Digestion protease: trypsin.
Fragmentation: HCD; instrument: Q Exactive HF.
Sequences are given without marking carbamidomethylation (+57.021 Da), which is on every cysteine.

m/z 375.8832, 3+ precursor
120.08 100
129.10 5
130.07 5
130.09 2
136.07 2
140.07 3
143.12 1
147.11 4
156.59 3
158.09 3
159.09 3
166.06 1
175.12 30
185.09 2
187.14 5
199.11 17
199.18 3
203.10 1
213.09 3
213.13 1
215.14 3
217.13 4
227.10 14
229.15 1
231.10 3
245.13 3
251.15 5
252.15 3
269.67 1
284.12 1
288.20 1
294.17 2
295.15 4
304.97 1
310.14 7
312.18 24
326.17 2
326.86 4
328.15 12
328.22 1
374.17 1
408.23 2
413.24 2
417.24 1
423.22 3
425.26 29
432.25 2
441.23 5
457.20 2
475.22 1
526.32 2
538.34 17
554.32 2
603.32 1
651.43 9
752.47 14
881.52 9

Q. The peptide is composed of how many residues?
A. 9 amino acid residues.

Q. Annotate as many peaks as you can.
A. 120.08 is imm. F; 156.59 is y2^2; 158.09 is y1-NH3; 175.12 is y1; 187.14 is internal TL-CO; 199.11 is internal PE-CO; 203.10 is internal ET-CO; 213.09 is internal ET-H2O; 213.13 is y3^2; 215.14 is internal TL; 217.13 is a2; 227.10 is internal PE; 231.10 is internal ET; 245.13 is b2; 251.15 is internal LH; 269.67 is y4^2; 294.17 is y2-H2O; 295.15 is y2-NH3; 310.14 is internal PET-H2O; 312.18 is y2; 326.86 is y8^3; 328.15 is internal PET; 374.17 is b3; 408.23 is y3-NH3; 425.26 is y3; 432.25 is y7-H2O^2; 441.23 is internal PETL; 457.20 is b4-H2O; 475.22 is b4; 538.34 is y4; 651.43 is y5; 752.47 is y6; 881.52 is y7

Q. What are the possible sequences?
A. FPETLLLHR (0.99)